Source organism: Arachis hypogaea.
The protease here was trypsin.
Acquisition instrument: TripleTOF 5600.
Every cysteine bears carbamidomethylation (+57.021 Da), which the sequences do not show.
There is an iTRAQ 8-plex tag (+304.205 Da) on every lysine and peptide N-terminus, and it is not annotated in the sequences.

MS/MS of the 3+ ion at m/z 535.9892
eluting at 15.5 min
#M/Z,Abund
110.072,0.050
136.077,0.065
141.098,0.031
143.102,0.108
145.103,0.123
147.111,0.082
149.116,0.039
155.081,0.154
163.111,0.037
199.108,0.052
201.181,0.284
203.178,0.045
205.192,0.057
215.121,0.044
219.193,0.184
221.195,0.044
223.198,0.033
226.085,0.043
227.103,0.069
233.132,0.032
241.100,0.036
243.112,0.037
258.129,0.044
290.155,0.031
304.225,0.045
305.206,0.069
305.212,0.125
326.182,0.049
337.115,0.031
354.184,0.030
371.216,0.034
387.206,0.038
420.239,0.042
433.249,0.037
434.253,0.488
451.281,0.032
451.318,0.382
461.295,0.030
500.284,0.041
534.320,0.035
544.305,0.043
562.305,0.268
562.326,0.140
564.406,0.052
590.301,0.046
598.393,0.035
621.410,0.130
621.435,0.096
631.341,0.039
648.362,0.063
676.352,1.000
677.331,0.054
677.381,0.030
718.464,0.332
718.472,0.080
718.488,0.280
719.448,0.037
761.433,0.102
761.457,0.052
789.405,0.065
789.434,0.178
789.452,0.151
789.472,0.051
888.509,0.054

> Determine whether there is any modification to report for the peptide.
No modifications to list.

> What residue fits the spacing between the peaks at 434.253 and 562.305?
Delta = 128.052; match: glutamine (Q) (residue mass 128.059).

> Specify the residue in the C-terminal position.
Lysine (K).

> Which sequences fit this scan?
EQNIVPGIK
Certainty: 0.99
Competing matches: -

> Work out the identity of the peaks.
y1 at 451.318, y2 at 564.406, y3 at 621.435, y4 at 718.472, b1 at 434.253, b2 at 562.305, b3 at 676.352, b4 at 789.434, b5 at 888.509, b2-H2O at 544.305, a2 at 534.320, a3 at 648.362, a4 at 761.433, internal PG at 155.081, internal QN at 243.112, cleaved tag at 305.212